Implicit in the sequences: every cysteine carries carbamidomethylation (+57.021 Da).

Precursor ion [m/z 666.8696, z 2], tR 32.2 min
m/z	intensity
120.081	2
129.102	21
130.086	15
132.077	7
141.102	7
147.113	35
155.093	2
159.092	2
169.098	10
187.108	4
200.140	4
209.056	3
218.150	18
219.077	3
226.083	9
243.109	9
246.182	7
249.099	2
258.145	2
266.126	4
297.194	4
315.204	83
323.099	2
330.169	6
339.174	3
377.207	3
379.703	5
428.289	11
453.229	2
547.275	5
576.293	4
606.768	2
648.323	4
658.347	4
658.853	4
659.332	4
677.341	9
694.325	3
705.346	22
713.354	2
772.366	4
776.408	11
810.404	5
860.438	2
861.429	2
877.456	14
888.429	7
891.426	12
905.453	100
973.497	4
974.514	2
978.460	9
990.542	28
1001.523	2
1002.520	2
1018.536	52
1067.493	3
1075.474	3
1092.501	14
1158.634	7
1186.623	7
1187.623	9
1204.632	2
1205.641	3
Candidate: RYQQTVEIPAK [0.99]
Mods: none
Chemical formula: C59H97N17O18
Error: +3.7 ppm
Protein match: Complement C3 (C3, A0A6J2C6Z1)
Location: 880-890
Observed mass: 1331.725 Da
Ions assigned:
ion	m/z
y1	147.113
y2	218.150
y3	315.204
y4	428.289
b4	576.293
b5	677.341
b5++	339.174
b6	776.408
b7	905.453
b7++	453.229
b8	1018.536
b10	1186.623
y1-H2O	129.102
y1-NH3	130.086
y2-H2O	200.140
y3-H2O	297.194
b5-H2O	659.332
b5-H2O++	330.169
b6-H2O++	379.703
b7-NH3	888.429
a7	877.456
a8	990.542
a10	1158.634
int(PA-CO)	141.102
int(PA)	169.098
b10 isotope	1187.623

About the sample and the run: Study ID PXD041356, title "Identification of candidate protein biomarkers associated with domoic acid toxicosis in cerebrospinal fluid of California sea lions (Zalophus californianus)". The material is from Zalophus californianus. Experimental condition: material: cerebrospinal fluid; setting: stranded animals in rehabilitation, collected post-mortem. Cleavage enzyme: trypsin. Data acquired on Orbitrap Fusion Lumos.